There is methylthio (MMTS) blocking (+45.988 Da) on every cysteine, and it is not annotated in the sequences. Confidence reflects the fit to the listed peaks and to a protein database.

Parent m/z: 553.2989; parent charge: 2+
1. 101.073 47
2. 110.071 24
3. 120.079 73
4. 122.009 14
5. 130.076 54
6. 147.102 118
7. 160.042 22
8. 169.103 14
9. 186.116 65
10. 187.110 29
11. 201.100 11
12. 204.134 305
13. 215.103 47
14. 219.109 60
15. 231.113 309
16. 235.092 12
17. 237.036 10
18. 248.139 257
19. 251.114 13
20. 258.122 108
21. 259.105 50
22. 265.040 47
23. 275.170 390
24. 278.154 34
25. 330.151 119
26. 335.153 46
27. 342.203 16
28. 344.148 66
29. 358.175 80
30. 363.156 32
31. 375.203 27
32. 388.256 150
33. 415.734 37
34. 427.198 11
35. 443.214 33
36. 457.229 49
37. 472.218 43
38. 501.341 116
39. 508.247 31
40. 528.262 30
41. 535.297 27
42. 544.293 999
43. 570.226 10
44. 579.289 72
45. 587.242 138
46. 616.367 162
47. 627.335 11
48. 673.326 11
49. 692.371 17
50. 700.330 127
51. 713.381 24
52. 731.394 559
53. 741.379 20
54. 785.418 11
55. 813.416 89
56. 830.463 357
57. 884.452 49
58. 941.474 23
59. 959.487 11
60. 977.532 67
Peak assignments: 204.134 (y2), 275.170 (y3), 388.256 (y4), 501.341 (y5), 616.367 (y6), 731.394 (y7), 830.463 (y8), 415.734 (y8^2+), 977.532 (y9), 375.203 (b3), 959.487 (b9), 187.110 (y2-NH3), 713.381 (y7-H2O), 258.122 (b2-H2O), 259.105 (b2-NH3), 358.175 (b3-NH3), 472.218 (b4-H2O), 587.242 (b5-H2O), 700.330 (b6-H2O), 813.416 (b7-H2O), 884.452 (b8-H2O), 941.474 (b9-H2O), 248.139 (a2), 544.293 (parent-H2O^2+), 215.103 (internal-VD), 342.203 (internal-DLL), 344.148 (internal-DDL), 443.214 (internal-VDDL), 457.229 (internal-DDLL), 120.079 (immonium F)
Candidate: QFVDDLLAGK
How sure: 0.99
Modified residues: none
Molecular formula: C50H80N12O16
Precursor error: +1.6 ppm
Explained intensity: 78%
Backbone bonds with an ion: 9 of 9
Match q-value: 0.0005

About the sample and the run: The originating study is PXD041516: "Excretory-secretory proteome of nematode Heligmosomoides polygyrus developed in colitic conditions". Taxonomy: Heligmosomoides polygyrus bakeri. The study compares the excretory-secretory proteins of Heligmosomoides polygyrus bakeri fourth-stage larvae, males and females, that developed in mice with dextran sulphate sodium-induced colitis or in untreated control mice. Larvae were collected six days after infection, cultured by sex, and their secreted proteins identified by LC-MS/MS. The sample: material: excretory-secretory products; time: L4 stage (6 days post infection). Proteolysis: trypsin. Recorded on LTQ Orbitrap Elite.